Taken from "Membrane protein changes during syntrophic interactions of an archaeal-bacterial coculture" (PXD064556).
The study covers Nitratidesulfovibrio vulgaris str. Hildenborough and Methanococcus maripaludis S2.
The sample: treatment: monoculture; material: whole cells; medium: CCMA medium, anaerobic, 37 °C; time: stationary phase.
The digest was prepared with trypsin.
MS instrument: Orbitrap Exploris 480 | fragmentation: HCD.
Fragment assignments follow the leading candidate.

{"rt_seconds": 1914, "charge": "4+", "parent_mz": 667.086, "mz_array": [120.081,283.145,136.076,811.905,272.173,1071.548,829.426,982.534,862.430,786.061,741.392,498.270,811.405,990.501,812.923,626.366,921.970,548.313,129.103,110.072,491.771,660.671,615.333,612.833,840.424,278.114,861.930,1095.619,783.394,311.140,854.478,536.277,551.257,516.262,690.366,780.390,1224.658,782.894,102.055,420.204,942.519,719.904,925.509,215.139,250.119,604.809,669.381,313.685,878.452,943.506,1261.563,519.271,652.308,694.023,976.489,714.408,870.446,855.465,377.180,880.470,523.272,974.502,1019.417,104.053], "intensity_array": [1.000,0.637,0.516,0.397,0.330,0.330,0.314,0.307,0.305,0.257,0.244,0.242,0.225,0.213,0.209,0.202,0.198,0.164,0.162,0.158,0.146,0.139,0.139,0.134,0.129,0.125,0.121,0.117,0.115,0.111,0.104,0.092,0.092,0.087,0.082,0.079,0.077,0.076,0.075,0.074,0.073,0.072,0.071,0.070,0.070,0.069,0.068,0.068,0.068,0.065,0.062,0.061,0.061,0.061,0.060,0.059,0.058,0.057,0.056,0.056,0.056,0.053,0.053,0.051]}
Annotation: nothing assigned
Top candidate: none found
Precursor neutral mass: 2664.315 Da